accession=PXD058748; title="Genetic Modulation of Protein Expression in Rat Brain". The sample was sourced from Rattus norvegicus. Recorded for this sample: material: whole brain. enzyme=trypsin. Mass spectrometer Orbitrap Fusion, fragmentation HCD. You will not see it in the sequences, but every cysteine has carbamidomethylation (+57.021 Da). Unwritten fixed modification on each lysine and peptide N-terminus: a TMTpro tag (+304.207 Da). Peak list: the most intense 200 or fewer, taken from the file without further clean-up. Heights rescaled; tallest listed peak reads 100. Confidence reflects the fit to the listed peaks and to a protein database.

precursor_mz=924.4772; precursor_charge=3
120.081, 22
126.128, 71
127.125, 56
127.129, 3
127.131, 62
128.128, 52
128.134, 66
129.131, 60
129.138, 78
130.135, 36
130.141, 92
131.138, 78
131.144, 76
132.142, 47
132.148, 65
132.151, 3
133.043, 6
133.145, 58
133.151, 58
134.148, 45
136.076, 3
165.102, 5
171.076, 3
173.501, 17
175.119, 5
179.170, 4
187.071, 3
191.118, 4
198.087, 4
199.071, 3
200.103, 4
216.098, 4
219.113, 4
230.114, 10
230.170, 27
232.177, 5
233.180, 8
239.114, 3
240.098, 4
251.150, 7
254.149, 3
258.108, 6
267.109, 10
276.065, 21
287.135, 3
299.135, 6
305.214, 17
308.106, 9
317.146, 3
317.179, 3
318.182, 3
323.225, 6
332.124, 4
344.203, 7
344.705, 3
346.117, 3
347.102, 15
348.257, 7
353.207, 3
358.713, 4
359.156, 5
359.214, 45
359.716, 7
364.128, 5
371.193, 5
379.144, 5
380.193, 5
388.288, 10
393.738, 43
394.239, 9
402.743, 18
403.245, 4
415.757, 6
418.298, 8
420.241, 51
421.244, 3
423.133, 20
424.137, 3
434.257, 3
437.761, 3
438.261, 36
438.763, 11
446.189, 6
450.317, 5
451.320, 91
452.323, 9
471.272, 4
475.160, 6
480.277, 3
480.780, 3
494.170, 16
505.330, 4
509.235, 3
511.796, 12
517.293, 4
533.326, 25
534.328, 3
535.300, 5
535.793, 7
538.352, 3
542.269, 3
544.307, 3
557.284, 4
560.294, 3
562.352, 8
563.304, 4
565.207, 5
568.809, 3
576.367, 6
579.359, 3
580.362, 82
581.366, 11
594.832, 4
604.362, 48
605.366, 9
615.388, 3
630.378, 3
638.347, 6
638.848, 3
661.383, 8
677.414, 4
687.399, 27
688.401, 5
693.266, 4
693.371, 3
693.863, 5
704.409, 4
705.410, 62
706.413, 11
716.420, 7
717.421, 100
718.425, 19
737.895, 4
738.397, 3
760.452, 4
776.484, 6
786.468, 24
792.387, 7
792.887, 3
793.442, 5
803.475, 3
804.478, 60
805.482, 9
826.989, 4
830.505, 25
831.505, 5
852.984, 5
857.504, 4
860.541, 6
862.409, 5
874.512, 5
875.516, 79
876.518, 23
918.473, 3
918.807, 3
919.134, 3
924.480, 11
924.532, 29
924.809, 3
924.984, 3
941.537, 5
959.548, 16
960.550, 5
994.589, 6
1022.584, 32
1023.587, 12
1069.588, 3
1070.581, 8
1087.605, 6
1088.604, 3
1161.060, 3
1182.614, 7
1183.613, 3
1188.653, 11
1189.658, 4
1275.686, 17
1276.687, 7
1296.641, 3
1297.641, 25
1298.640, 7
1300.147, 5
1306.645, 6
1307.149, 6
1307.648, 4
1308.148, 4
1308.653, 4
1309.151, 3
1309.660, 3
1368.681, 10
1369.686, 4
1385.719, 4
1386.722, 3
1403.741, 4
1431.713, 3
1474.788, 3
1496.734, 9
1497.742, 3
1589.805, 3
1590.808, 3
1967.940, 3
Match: DLATVAFCDAQSTQEIHEK [0.99]
Formula: C107[13C]14H193N27[15N]4O40S | Theoretical neutral mass: 2770.4093 Da | Backbone bonds with an ion: 18 of 18 | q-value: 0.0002 | Protein match: C-terminal-binding protein 2 (Ctbp2, Q9EQH5) | Residues: 53-71 | Neutral mass: 2770.410 Da | Order not fixed by the main ion series: none
Annotation: 120.08 [immonium F] | 126.13 [reporter ion] | 127.13 [reporter ion] | 127.13 [reporter ion] | 127.13 [reporter ion] | 128.13 [reporter ion] | 128.13 [reporter ion] | 129.13 [reporter ion] | 129.14 [reporter ion] | 130.14 [reporter ion] | 130.14 [reporter ion] | 131.14 [reporter ion] | 131.14 [reporter ion] | 132.14 [reporter ion] | 132.15 [reporter ion] | 132.15 [reporter ion] | 133.04 [immonium C(cam)] | 133.15 [reporter ion] | 133.15 [reporter ion] | 134.15 [reporter ion] | 187.07 [internal DA] | 191.12 [internal AF-CO] | 198.09 [internal QS-H2O] | 200.10 [internal AQ] | 216.10 [internal QS] | 219.11 [internal AF] | 230.11 [internal TQ] | 239.11 [internal HE-CO] | 240.10 [internal QE-H2O] | 251.15 [internal IH] | 258.11 [internal QE] | 267.11 [internal HE] | 276.07 [internal CD] | 287.14 [internal AQS] | 299.14 [internal QST-H2O] | 305.21 [whole tag] | 308.11 [internal FC] | 317.15 [internal QST] | 318.18 [internal VAF] | 347.10 [internal CDA] | 359.16 [internal TQE] | 359.21 [y3 2+] | 359.72 [y3 2+ 13C] | 371.19 [internal QEI] | 379.14 [internal AFC] | 380.19 [internal EIH] | 415.76 [y4 2+] | 420.24 [b1] | 421.24 [b1 13C] | 423.13 [internal FCD] | 424.14 [internal FCD 13C] | 446.19 [internal STQE] | 451.32 [y1] | 452.32 [y1 13C] | 471.27 [y5-H2O 2+] | 475.16 [internal CDAQ] | 480.28 [y5 2+] | 480.78 [y5 2+ 13C] | 494.17 [internal AFCD] | 505.33 [a2] | 509.24 [internal EIHE] | 533.33 [b2] | 534.33 [b2 13C] | 535.30 [y6-H2O 2+] | 535.79 [y6-NH3 2+] | 544.31 [y6 2+] | 562.35 [y2-H2O] | 576.37 [a3] | 580.36 [y2] | 581.37 [y2 13C] | 594.83 [y7 2+] | 604.36 [b3] | 605.37 [b3 13C] | 638.35 [y8 2+] | 638.85 [y8 2+ 13C] | 677.41 [a4] | 687.40 [b4-H2O] | 688.40 [b4-H2O 13C] | 693.37 [y9-H2O 2+] | 693.86 [y9-NH3 2+] | 705.41 [b4] | 706.41 [b4 13C] | 717.42 [y3] | 718.43 [y3 13C] | 737.90 [y10 2+] | 738.40 [y10 2+ 13C] | 776.48 [a5] | 786.47 [b5-H2O] | 804.48 [b5] | 805.48 [b5 13C] | 830.51 [y4] | 831.51 [y4 13C] | 857.50 [b6-H2O] | 875.52 [b6] | 876.52 [b6 13C] | 918.47 [parent-H2O 3+] | 918.81 [parent-H2O 3+ 13C] | 919.13 [parent-H2O 3+ 13C2] | 924.48 [parent 3+] | 924.81 [parent 3+ 13C] | 941.54 [y5-H2O] | 959.55 [y5] | 960.55 [y5 13C] | 994.59 [a7] | 1022.58 [b7] | 1023.59 [b7 13C] | 1069.59 [y6-H2O] | 1070.58 [y6-NH3] | 1087.61 [y6] | 1088.60 [y6 13C] | 1161.06 [b18 2+] | 1182.61 [b8] | 1183.61 [b8 13C] | 1188.65 [y7] | 1189.66 [y7 13C] | 1275.69 [y8] | 1276.69 [y8 13C] | 1297.64 [b9] | 1298.64 [b9 13C] | 1368.68 [b10] | 1369.69 [b10 13C] | 1403.74 [y9] | 1474.79 [y10] | 1496.73 [b11] | 1497.74 [b11 13C] | 1589.81 [y11] | 1590.81 [y11 13C] | 1967.94 [y14]